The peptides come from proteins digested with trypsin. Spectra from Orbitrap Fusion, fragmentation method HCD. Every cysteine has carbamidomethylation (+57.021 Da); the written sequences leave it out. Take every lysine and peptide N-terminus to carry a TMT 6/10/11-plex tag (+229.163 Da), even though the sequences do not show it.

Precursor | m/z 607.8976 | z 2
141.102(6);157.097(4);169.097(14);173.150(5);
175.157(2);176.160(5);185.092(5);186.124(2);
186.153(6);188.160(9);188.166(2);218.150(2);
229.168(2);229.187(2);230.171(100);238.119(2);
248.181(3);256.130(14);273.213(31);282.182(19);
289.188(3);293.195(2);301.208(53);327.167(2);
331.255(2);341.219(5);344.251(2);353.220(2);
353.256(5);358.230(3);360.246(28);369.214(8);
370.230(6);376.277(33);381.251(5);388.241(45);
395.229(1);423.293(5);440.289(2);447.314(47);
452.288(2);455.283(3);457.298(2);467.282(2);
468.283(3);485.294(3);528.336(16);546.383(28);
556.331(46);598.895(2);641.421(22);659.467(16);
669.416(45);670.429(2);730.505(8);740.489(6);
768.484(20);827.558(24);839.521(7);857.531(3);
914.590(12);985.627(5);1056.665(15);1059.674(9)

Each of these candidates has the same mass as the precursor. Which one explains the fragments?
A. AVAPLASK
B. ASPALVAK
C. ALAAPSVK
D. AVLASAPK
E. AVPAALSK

Best fit: B
How many b and y ions does each candidate match? 4 for A, 14 for B, 4 for C, 4 for D and 4 for E.

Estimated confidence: secure, 99%
Matched peaks:
- tag ion, 230.17
- b1+, 301.21
- y2+, 447.31
- b4+, 556.33
- b5+, 669.42
- b2+, 388.24
- y1+, 376.28
- a1+, 273.21
- y3+, 546.38
- a2+, 360.25
- y6+, 827.56
- a5+, 641.42
- b6+, 768.48
- int(PAL), 282.18
- a4+, 528.34
- y4+, 659.47
- int(SPA), 256.13
- int(PA), 169.10
- y7+, 914.59
- int(SPAL), 369.21
- y5+, 730.51
- b7+, 839.52
- a6+, 740.49
- int(PA-CO), 141.10
- b2-H2O+, 370.23
- int(PALV), 381.25
- int(SP), 185.09
- int(SP-CO), 157.10
- b3+, 485.29
- int(SPA-H2O), 238.12
- b3-H2O+, 467.28
- a3+, 457.30
- int(PALVA), 452.29
- p-H2O++, 598.90